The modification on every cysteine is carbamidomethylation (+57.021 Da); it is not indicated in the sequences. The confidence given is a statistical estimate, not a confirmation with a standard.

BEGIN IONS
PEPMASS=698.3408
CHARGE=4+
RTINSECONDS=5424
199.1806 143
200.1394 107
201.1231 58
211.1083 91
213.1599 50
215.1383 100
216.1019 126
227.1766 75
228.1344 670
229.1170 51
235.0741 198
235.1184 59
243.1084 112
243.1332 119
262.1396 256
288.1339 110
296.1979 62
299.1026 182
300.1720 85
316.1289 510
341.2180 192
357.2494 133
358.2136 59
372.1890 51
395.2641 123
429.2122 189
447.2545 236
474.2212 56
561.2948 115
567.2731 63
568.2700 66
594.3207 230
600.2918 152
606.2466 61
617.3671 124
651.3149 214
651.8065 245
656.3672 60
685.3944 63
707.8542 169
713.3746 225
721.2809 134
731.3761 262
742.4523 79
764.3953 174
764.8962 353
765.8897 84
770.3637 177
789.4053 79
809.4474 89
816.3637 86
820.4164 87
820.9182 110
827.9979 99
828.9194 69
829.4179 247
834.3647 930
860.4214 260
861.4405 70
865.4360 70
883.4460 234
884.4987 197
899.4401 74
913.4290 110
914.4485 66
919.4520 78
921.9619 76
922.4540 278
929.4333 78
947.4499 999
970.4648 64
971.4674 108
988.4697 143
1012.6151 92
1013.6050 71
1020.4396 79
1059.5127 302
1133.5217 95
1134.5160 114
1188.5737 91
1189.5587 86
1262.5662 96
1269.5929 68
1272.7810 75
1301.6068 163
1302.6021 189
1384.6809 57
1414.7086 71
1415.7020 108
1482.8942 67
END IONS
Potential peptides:
1. SM[Oxidation]GGKEDLIWELLNQAQEHFGKDK isolated at M+1 (0.40)
2. SM[Oxidation]GGKEDLIWELLN[Deamidated]QAQEHFGKDK (0.25)
3. SM[Oxidation]GGKEDLIWELLNQ[Deamidated]AQEHFGKDK (0.20)
Species: Homo sapiens
Ion assignments (top candidate): 262.1396 y2 +DK, 447.2545 y4 +GK, 594.3207 y5 +F, 731.3761 y6 +H, 860.4214 y7 +E, 988.4697 y8 +Q, 1059.5127 y9 +A, 1301.6068 y11 +NQ, 651.3149 y11²⁺, 1414.7086 y12 +L, 707.8542 y12²⁺, 764.3953 y13²⁺ +L, 828.9194 y14²⁺ +E, 921.9619 y15²⁺ +W, 235.0741 b2 +SM[Oxidation], 606.2466 b6, 721.2809 b7 +D, 834.3647 b8 +L, 947.4499 b9 +I, 474.2212 b9²⁺, 1133.5217 b10 +W, 567.2731 b10²⁺, 1262.5662 b11 +E, 713.3746 y6-H2O, 970.4648 y8-H2O, 971.4674 y8-NH3, 820.4164 y14-NH3²⁺, 913.4290 y15-NH3²⁺, 770.3637 b8-CH4SO, 816.3637 b8-H2O, 883.4460 b9-CH4SO, 929.4333 b9-H2O, 919.4520 a9, 199.1806 internal LI-CO, 200.1394 internal LN-CO, 201.1231 internal DL-CO, 215.1383 internal EL-CO, 227.1766 internal LI, 228.1344 internal LN, 229.1170 internal DL, 243.1084 internal NQ, 243.1332 internal EL, 288.1339 internal WE-CO, 300.1720 internal IW, 316.1289 internal WE, 341.2180 internal LLN, 372.1890 internal GGKE, 429.2122 internal IWE, 764.8962 y13²⁺ 13C, 820.9182 y14-NH3²⁺ 13C, 829.4179 y14²⁺ 13C, 1134.5160 b10 13C, 1302.6021 y11 13C, 1415.7020 y12 13C

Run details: The specimen is from Homo sapiens. Sample details: material: wound fluid; clinical group: fingertip amputation wound; treatment: silicone finger cap. Digestion protease: trypsin. Instrument for these spectra: Q Exactive HF.